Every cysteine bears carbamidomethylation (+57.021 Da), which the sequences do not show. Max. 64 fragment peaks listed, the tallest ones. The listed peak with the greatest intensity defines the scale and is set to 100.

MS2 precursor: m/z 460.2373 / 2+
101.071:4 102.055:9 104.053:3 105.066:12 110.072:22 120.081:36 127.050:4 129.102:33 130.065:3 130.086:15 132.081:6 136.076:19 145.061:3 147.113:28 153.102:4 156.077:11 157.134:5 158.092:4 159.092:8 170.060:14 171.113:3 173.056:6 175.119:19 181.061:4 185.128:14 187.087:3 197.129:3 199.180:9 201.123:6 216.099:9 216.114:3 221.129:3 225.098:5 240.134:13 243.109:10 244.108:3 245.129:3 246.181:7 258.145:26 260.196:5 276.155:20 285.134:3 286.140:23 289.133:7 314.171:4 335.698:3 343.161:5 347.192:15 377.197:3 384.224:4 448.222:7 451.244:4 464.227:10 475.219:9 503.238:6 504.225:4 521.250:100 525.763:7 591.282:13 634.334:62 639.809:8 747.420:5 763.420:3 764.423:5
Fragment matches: {"175.119": "y1 +R", "377.197": "y3 +AM", "464.227": "y4 +S", "521.250": "y5 +G", "634.334": "y6 +L", "747.420": "y7 +I", "173.056": "b2 +GD", "286.140": "b3 +I", "158.092": "y1-17", "289.133": "y2-17", "503.238": "y5-18", "504.225": "y5-17", "145.061": "a2", "258.145": "a3", "216.099": "int(GSA)", "104.053": "M immonium"}
Ranked matches:
#1 GDILGSAMR, near certain
Chemical formula: C37H66N12O13S
Monoisotopic mass: 918.4593 Da
Share of listed intensity explained: 40%
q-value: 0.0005
Protein: Alpha-2-macroglobulin (A2M, Q7SIH1)
Precursor neutral mass: 918.460 Da
Specificity: one end was not made by the enzyme
Order taken from the database: G1-D2, A7-M8

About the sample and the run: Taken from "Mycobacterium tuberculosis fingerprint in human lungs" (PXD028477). The study's record names Homo sapiens and Mycobacterium tuberculosis H37Rv. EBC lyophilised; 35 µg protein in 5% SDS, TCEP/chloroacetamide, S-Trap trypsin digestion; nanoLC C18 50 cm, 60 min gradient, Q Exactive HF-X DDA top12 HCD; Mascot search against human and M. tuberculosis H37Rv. The sample: material: exhaled breath condensate; extract: total protein, trypsin digest. Enzymatic digestion was performed using trypsin. The peptides were measured on Q Exactive HF-X.